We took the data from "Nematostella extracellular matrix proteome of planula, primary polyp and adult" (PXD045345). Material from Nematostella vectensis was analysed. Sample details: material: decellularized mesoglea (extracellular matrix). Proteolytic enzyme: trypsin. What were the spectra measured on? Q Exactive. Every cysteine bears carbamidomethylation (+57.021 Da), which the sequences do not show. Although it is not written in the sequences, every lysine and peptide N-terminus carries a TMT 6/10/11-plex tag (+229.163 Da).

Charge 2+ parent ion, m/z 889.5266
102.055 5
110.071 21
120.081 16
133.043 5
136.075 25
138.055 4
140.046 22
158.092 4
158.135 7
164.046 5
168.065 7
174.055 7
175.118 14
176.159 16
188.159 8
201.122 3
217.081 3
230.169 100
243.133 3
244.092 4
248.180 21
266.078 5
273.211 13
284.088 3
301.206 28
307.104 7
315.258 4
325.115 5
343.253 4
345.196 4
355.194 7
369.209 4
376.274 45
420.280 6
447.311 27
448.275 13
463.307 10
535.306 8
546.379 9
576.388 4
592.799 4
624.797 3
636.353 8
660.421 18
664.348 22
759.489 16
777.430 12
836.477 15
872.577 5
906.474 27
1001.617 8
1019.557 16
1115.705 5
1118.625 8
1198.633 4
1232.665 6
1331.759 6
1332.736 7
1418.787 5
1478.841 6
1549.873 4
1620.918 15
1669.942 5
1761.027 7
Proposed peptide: AFSEIEIVNVAK
Assignment confidence: 0.99
Other contenders: none
Modified residues: only the fixed ones; Chemical formula: C76[13C]8H138N16[15N]2O23; Theoretical neutral mass: 1777.0391 Da; Error: -0.3 ppm; Matched intensity: 57%; Cleavages seen: 11 of 11; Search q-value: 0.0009; Source protein: Peptidase M14 domain-containing protein (NEMVEDRAFT_v1g87987, A7RNM7); Location: 255-266; Protein's organism: Nematostella vectensis; Precursor neutral mass: 1777.039 Da; Residues the ladder does not order: none
Interpreted peaks: 102.055 imm(E), 120.081 imm(F), 217.081 internal-SE, 230.169 intact tag, 243.133 internal-EI, 273.211 a1, 301.206 b1, 376.274 y1, 420.280 a2, 447.311 y2, 448.275 b2, 535.306 b3, 546.379 y3, 636.353 a4, 660.421 y4, 664.348 b4, 759.489 y5, 777.430 b5, 872.577 y6, 906.474 b6, 1001.617 y7, 1019.557 b7, 1118.625 b8, 1232.665 b9